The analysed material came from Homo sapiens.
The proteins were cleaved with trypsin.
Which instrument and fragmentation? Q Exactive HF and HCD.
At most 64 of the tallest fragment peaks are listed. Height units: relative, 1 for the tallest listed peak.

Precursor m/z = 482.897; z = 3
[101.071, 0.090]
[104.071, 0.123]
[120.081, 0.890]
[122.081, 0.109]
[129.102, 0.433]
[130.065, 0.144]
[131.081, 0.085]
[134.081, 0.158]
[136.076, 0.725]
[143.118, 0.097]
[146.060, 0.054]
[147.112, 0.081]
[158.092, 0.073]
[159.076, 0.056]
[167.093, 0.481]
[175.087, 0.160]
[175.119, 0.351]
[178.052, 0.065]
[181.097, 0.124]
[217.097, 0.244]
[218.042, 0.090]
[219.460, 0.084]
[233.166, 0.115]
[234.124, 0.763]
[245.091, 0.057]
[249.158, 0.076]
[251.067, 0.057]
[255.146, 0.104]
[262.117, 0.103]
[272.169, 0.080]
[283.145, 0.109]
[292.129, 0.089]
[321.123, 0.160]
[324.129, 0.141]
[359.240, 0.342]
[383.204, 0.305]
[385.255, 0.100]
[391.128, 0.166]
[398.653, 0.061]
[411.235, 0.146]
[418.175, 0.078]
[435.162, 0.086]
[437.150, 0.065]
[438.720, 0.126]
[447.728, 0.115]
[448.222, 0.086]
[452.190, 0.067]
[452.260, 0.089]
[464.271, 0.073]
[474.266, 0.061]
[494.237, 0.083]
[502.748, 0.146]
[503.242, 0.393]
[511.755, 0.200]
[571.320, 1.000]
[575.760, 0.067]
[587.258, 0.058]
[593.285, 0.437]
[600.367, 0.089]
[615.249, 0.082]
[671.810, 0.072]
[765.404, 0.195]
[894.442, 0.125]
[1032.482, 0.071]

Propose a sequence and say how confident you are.
NFYQEH[Carbamidomethyl]PDLAR (0.90)

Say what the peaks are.
101.071 [immonium Q], 120.081 [immonium F], 136.076 [immonium Y], 158.092 [y1-NH3], 175.119 [y1], 234.124 [a2], 245.091 [b2-NH3], 262.117 [b2], 292.129 [int. YQ], 324.129 [int. EH[Carbamidomethyl]], 359.240 [y3], 383.204 [y6 2+], 438.720 [y7-H2O 2+], 447.728 [y7 2+], 452.190 [int. QEH[Carbamidomethyl]], 474.266 [y4], 502.748 [y8-H2O 2+], 503.242 [y8-NH3 2+], 511.755 [y8 2+], 571.320 [y5], 593.285 [y9 2+], 615.249 [int. YQEH[Carbamidomethyl]], 765.404 [y6], 894.442 [y7]